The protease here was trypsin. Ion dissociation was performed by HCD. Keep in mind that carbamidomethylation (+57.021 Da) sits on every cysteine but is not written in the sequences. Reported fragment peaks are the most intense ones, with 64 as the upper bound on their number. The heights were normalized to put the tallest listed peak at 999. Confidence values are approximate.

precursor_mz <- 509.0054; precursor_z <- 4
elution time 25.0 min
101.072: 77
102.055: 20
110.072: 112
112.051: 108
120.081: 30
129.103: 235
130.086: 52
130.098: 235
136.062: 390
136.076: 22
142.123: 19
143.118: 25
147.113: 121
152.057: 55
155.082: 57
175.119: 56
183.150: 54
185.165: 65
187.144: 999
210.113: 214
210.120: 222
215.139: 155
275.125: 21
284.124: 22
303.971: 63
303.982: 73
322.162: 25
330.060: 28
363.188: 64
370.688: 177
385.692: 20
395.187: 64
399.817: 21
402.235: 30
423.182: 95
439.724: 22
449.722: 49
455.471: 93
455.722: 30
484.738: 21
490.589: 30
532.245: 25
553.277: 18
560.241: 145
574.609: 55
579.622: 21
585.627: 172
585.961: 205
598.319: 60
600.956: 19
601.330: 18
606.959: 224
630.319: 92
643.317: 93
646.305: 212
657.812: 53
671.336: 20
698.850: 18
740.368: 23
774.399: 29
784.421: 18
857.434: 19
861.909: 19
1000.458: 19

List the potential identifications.
1. TLPGMHHPIQM[Oxidation]KPADSEK, 0.99

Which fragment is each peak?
[(101.072, "imm(Q)"), (102.055, "imm(E)"), (110.072, "imm(H)"), (129.103, "y1-H2O"), (130.086, "y1-NH3"), (147.113, "y1"), (187.144, "a2"), (215.139, "b2"), (284.124, "internal-PAD"), (363.188, "y3"), (423.182, "internal-PGMH"), (455.471, "y16++++"), (455.722, "y16++++ M+1"), (560.241, "internal-PGMHH"), (574.609, "y15+++"), (598.319, "y11-CH4SO++"), (606.959, "y16+++"), (630.319, "y11++"), (646.305, "y6"), (698.850, "y12++"), (774.399, "y7"), (857.434, "y8-CH4SO")]